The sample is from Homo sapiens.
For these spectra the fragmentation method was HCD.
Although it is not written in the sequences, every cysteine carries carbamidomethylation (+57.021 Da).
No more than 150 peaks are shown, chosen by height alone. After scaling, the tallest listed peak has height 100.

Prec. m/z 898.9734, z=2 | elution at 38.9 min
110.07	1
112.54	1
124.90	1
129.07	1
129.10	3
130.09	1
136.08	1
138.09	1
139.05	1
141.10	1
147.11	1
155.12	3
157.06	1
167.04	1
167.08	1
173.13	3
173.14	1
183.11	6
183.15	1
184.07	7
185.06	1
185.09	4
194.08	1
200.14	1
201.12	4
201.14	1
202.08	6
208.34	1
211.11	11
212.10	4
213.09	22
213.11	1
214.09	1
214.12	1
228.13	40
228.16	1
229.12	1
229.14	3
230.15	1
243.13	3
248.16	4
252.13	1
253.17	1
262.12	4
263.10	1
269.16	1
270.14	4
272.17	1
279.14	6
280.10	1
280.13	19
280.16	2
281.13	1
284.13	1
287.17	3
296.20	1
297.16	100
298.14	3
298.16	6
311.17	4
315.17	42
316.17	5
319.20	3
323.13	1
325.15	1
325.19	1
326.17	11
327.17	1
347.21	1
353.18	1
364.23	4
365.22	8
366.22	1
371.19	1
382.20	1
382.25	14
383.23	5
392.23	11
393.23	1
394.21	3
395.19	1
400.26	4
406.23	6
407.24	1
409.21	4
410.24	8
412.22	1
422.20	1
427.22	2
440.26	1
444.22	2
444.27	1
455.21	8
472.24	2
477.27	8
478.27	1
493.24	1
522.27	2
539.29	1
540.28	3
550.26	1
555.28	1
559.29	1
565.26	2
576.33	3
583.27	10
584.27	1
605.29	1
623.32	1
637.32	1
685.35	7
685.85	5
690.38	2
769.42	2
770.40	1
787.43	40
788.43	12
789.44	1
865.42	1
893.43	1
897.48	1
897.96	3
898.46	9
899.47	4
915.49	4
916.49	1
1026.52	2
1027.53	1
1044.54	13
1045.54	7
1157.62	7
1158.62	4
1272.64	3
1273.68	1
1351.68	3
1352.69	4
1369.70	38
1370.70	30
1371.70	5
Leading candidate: LNSIPDIEQPNVASATK
Confidence in the match: 99%
Chemical formula: C77H129N21O28
Theoretical neutral mass: 1795.9316 Da
Error: +0.4 ppm
Intensity explained: 76%
Precursor neutral mass: 1795.932 Da
Stretches of unproven order: L1-N2
Peak identities: 129.10 -> y1-H2O | 130.09 -> y1-NH3 | 147.11 -> y1 | 173.13 -> int SI-CO | 183.11 -> int SI-H2O | 184.07 -> int NS-H2O | 185.09 -> int PD-CO | 200.14 -> a2 | 201.12 -> int SI | 202.08 -> int NS | 211.11 -> b2-NH3 | 212.10 -> int PN | 213.09 -> int PD | 213.11 -> int PN M+1 | 214.09 -> int PD M+1 | 214.12 -> int NV | 228.13 -> b2 | 229.12 -> int DI | 229.14 -> b2 M+1 | 230.15 -> y2-H2O | 243.13 -> int IE | 248.16 -> y2 | 287.17 -> a3 | 297.16 -> b3-H2O | 298.14 -> b3-NH3 | 311.17 -> int PNV | 315.17 -> b3 | 316.17 -> b3 M+1 | 319.20 -> y3 | 326.17 -> int IPD | 327.17 -> int IPD M+1 | 353.18 -> int IEQ-H2O | 371.19 -> int IEQ | 406.23 -> y4 | 407.24 -> y4 M+1 | 410.24 -> b4-H2O | 412.22 -> int NSIP | 455.21 -> int PDIE | 477.27 -> y5 | 478.27 -> y5 M+1 | 576.33 -> y6 | 583.27 -> int PDIEQ | 584.27 -> int PDIEQ M+1 | 685.35 -> y13 2+ | 685.85 -> y13 2+ M+1 | 690.38 -> y7 | 769.42 -> y8-H2O | 770.40 -> y8-NH3 | 787.43 -> y8 | 788.43 -> y8 M+1 | 789.44 -> y8 M+2 | 915.49 -> y9 | 916.49 -> y9 M+1 | 1026.52 -> y10-H2O | 1027.53 -> y10-H2O M+1 | 1044.54 -> y10 | 1045.54 -> y10 M+1 | 1157.62 -> y11 | 1158.62 -> y11 M+1 | 1272.64 -> y12 | 1351.68 -> y13-H2O | 1352.69 -> y13-H2O M+1 | 1369.70 -> y13 | 1370.70 -> y13 M+1 | 1371.70 -> y13 M+2